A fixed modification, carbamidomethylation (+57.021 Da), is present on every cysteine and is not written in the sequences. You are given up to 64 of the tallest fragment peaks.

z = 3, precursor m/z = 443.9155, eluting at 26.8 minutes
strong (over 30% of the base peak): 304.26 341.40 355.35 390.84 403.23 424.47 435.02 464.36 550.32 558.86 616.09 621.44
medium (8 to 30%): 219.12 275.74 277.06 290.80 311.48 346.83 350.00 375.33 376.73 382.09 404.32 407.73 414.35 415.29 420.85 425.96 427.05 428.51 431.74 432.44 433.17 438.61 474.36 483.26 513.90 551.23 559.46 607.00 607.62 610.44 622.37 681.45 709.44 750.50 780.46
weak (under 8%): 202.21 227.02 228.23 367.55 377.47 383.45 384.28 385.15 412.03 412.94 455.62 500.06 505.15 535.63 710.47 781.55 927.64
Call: VNRLPEAFVER
Posterior probability: 99%
Mods: none | Molecular formula: C59H96N18O17 | Monoisotopic mass: 1328.7201 Da | Precursor mass error: +3.4 ppm | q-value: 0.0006 | Source protein: carboxypeptidase Taq (Tb11.02.0100, Q386R0) | Position in protein: 92-102 | Organism: Trypanosoma brucei | Neutral mass: 1328.725 Da | Order taken from the database: R3-L4, E10-R11
Fragment matches: 202.21 (y3^2), 275.74 (y4^2), 290.80 (b5^2), 304.26 (y2), 311.48 (y5^2), 355.35 (b6^2), 390.84 (b7^2), 403.23 (y3), 404.32 (y3 iso1), 424.47 (y7^2), 464.36 (b8^2), 483.26 (b4), 513.90 (b9^2), 550.32 (y4), 551.23 (y4 iso1), 558.86 (y9^2), 607.00 (y10-H2O^2), 616.09 (y10^2), 621.44 (y5), 622.37 (y5 iso1), 709.44 (b6), 710.47 (b6 iso1), 750.50 (y6), 780.46 (b7), 781.55 (b7 iso1), 927.64 (b8)

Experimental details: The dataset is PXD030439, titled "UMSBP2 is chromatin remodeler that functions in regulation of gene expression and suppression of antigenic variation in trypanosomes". The sample material stems from Trypanosoma brucei. For digestion, trypsin was used. The peptide ions were fragmented by CID; the mass spectrometer was LTQ Orbitrap. MS2 resolution: low (0.5 m/z tolerance).